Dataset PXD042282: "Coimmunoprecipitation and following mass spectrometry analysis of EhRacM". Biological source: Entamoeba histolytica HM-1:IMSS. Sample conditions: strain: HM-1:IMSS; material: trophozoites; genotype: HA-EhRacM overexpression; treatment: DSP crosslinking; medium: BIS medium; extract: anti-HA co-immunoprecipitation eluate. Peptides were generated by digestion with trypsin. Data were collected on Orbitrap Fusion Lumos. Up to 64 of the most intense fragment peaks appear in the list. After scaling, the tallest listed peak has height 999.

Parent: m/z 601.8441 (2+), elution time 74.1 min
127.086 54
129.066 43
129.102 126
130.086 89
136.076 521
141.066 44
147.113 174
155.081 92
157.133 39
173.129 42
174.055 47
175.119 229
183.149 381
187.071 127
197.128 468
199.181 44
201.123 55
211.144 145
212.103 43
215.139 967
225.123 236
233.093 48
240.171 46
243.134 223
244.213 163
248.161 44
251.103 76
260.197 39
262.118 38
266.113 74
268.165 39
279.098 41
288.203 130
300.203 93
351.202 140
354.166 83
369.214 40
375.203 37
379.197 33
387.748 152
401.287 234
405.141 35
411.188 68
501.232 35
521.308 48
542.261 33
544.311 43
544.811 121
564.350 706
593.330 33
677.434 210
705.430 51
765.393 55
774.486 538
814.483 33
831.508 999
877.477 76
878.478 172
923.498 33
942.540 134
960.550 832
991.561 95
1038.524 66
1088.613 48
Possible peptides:
1) ELEGPIYLLR - almost certain, 99%
Chemical formula: C56H91N13O16; Calculated monoisotopic mass: 1201.6707 Da; Precursor mass error: +2.5 ppm; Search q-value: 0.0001
Fragment assignments: 831.508: y7, 215.139: a2, 960.550: y8, 564.350: y4, 774.486: y6, 136.076: imm. Y, 183.149: int PI-CO, 225.123: b2-H2O, 401.287: y3, 175.119: y1, 243.134: b2, 677.434: y5, 387.748: y6^2, 211.144: int PI, 942.540: y8-H2O, 288.203: y2, 187.071: int EG, 155.081: int GP, 354.166: b3-H2O, 411.188: b4-H2O, 127.086: int GP-CO, 268.165: int GPI, 814.483: y7-NH3, 593.330: prec-NH3^2